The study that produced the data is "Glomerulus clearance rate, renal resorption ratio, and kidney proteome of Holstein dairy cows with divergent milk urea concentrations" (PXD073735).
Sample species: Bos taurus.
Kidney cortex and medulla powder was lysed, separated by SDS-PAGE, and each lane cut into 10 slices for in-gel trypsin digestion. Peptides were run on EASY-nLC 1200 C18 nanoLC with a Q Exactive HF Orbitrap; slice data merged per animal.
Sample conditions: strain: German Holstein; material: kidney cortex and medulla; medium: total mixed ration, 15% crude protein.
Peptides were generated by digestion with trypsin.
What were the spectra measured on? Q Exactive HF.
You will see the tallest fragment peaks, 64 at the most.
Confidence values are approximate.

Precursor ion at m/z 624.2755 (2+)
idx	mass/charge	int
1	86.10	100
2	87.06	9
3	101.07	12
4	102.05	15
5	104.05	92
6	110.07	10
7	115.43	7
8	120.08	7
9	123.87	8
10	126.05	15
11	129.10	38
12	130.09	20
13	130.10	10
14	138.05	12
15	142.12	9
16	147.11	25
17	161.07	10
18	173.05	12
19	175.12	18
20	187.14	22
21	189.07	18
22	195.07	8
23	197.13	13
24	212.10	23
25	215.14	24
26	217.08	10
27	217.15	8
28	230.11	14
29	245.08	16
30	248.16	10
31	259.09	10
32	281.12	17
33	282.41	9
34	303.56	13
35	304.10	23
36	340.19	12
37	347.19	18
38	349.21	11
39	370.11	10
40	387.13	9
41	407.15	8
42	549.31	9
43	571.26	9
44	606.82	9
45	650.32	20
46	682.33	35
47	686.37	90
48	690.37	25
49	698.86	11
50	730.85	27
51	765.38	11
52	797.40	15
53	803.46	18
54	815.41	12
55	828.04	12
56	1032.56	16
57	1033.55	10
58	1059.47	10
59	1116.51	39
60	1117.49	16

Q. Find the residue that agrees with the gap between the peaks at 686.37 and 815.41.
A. They sit 129.04 apart, and that matches glutamate (E) (residue mass 129.04).

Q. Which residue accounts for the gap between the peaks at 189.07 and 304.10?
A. The gap comes to 115.03. The residue that fits is aspartate (D), residue mass 115.03.

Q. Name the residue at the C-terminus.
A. The residue is lysine (K).

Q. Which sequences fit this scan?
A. MGDEEPLEAEK (99%)

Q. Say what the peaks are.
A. 147.11 is y1+ | 347.19 is y3+ | 686.37 is y6+ | 815.41 is y7+ | 1059.47 is y9+ | 189.07 is b2+ | 304.10 is b3+ | 129.10 is y1-H2O+ | 130.09 is y1-NH3+ | 797.40 is y7-H2O+ | 161.07 is a2+ | 173.05 is int. GD | 217.08 is int. DE-CO | 245.08 is int. DE | 259.09 is int. EE | 340.19 is int. EPL | 86.10 is L/I immonium | 102.05 is E immonium | 104.05 is M immonium

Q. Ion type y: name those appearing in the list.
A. y1, y3, y6, y7 and y9.